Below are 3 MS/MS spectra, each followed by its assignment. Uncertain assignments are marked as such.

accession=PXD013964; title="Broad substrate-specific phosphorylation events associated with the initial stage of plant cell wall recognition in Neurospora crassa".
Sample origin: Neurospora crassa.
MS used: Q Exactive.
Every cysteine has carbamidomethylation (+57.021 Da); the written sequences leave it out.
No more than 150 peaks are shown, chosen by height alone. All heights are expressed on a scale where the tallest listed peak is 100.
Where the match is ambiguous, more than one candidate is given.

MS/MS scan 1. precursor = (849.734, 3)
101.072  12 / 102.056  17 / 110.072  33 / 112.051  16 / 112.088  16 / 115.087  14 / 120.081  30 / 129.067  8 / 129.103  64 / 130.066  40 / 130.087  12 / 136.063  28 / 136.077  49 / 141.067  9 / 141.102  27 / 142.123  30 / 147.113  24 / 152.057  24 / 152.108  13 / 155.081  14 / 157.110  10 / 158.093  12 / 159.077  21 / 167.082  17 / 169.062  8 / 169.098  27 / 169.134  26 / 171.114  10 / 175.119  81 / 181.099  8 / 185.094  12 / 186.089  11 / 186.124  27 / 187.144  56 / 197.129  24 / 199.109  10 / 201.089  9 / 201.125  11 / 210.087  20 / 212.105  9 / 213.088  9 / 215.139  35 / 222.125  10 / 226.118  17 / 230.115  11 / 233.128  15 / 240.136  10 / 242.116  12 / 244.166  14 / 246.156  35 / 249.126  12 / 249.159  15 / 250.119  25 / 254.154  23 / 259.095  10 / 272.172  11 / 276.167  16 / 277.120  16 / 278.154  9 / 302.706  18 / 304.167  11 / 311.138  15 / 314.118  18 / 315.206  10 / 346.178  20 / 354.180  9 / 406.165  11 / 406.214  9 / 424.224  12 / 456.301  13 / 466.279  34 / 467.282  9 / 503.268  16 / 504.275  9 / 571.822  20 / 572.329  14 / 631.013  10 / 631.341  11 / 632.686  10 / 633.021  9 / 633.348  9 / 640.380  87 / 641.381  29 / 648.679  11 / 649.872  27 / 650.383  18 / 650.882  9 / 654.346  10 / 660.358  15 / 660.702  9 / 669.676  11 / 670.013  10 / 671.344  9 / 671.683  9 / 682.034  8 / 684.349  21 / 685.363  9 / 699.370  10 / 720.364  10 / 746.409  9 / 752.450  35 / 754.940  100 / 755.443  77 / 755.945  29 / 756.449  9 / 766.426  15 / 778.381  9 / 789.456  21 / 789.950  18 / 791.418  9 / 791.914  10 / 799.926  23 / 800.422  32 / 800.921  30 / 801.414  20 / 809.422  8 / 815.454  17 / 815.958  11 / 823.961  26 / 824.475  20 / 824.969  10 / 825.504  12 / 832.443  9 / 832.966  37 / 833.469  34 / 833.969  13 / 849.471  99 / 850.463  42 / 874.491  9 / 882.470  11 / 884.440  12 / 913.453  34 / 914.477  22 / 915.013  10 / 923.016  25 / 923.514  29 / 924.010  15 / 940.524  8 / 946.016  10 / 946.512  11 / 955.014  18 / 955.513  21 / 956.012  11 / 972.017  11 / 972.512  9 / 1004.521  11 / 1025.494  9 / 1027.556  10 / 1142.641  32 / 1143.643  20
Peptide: unassigned
Neutral mass: 2546.180 Da

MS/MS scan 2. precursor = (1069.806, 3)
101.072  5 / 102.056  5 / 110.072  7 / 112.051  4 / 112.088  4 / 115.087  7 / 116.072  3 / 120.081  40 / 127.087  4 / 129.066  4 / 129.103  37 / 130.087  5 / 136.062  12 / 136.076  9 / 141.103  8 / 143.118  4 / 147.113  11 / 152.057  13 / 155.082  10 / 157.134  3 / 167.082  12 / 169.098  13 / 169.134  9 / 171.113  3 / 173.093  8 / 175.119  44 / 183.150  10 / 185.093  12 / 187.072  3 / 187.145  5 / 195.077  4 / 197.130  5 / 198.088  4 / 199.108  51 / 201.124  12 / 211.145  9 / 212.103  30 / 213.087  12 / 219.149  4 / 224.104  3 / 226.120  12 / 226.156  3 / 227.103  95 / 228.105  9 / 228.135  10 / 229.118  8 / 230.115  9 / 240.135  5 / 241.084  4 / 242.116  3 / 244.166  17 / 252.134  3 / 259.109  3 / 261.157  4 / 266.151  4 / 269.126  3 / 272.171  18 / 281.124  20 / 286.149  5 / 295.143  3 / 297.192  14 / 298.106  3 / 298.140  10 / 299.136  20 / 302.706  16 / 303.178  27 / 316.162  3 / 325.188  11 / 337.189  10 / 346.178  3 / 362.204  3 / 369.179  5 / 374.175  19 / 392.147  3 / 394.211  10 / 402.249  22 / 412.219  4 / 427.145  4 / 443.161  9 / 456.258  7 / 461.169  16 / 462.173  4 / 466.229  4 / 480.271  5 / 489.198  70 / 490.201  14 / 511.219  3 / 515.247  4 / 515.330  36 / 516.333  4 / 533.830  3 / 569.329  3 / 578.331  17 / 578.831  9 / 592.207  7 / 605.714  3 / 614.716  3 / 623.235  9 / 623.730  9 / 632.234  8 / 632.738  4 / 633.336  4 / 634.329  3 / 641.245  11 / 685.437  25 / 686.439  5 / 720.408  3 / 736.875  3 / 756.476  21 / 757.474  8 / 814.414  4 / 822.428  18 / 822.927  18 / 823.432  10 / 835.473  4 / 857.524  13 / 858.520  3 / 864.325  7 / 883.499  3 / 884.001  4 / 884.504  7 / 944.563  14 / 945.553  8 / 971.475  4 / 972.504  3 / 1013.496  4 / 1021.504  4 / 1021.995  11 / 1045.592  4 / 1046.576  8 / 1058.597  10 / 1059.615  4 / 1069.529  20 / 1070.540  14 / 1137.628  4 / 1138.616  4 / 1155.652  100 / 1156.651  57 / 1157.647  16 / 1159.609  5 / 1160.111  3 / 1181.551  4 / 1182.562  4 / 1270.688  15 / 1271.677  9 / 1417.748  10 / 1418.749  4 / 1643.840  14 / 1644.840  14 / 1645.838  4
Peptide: no peptide assigned
Neutral mass: 3206.396 Da

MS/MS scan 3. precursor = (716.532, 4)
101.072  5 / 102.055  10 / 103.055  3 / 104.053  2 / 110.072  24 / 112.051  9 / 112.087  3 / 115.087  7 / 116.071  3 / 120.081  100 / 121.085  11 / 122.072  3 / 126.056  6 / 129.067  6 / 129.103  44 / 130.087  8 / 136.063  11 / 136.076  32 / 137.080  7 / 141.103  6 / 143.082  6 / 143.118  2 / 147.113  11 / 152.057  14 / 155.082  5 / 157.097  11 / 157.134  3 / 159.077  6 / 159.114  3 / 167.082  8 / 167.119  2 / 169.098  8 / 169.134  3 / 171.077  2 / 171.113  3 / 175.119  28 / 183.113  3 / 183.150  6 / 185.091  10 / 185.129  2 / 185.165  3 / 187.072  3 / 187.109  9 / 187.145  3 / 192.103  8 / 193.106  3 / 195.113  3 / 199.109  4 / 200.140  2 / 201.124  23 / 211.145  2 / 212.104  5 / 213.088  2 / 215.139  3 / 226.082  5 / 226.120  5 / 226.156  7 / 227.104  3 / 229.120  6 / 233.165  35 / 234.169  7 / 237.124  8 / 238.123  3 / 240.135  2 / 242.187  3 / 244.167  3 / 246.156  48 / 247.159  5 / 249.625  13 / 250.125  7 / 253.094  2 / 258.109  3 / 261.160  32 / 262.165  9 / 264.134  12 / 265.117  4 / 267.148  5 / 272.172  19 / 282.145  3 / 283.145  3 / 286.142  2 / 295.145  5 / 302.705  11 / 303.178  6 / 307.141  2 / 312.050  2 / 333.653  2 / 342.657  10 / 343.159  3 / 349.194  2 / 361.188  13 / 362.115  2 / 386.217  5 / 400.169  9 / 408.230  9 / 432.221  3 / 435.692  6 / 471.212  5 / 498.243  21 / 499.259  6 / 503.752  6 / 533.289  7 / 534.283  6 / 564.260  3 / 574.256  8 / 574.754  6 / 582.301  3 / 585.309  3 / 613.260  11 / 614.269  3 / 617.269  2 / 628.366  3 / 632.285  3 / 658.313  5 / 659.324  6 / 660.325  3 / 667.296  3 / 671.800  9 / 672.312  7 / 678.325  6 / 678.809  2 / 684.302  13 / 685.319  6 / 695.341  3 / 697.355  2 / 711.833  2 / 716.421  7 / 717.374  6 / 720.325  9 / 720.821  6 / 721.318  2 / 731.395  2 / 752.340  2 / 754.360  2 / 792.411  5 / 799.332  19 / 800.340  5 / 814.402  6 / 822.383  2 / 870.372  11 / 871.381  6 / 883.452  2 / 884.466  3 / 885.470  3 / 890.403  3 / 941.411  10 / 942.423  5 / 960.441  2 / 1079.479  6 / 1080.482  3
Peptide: unidentified
Neutral mass: 2862.099 Da